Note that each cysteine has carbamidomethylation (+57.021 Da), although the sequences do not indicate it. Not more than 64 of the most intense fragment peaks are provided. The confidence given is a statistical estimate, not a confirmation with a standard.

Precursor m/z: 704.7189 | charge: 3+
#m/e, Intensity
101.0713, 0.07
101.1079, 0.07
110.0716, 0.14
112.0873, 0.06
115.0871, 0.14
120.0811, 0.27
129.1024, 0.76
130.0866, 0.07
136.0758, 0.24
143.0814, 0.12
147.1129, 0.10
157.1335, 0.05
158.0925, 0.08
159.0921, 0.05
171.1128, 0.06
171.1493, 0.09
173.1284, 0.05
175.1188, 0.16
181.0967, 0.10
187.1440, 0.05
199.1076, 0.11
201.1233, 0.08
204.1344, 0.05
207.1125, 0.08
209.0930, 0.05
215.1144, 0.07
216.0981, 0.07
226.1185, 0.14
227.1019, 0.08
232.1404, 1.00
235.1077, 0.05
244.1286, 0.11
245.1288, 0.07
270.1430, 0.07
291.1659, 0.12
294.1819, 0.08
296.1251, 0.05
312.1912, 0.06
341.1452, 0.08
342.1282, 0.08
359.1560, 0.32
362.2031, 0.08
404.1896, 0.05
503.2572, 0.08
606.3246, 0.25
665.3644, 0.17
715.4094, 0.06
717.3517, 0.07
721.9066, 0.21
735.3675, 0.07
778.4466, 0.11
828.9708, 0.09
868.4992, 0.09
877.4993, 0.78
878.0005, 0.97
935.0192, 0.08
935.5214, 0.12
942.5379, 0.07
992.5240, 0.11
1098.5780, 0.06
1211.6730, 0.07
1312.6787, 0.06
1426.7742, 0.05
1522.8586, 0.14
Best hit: KDDPTLLSSGRVQLVVGDGR 0.99
Mods: none
Formula: C89H154N28O31
Intensity explained: 62%
Backbone bonds with an ion: 13 of 19
Taxon: Homo sapiens
Ion assignments: 175.1188 = y1; 232.1404 = y2; 404.1896 = y4; 503.2572 = y5; 715.4094 = y7; 942.5379 = y9; 665.3644 = y13^2; 721.9066 = y14^2; 778.4466 = y15^2; 828.9708 = y16^2; 877.4993 = y17^2; 935.0192 = y18^2; 992.5240 = y19^2; 244.1286 = b2; 359.1560 = b3; 158.0925 = y1-NH3; 215.1144 = y2-NH3; 868.4992 = y17-H2O^2; 226.1185 = b2-H2O; 227.1019 = b2-NH3; 341.1452 = b3-H2O; 342.1282 = b3-NH3; 101.1079 = a1; 171.1128 = PT-CO internal; 173.1284 = LS-CO internal; 181.0967 = PT-H2O internal; 199.1076 = PT internal; 201.1233 = LS internal; 294.1819 = PTL-H2O internal; 312.1912 = PTL internal; 101.0713 = imm Q; 112.0873 = imm R-NH3; 878.0005 = y17^2 M+1; 935.5214 = y18^2 M+1

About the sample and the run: Organism of origin: Homo sapiens. The sample: material: peripheral blood mononuclear cells; treatment: inflammatory stimulation; extract: cytoplasmic protein fraction; method: Q Exactive, shotgun LC-MS/MS. For digestion, trypsin was used. The fragmentation method was HCD.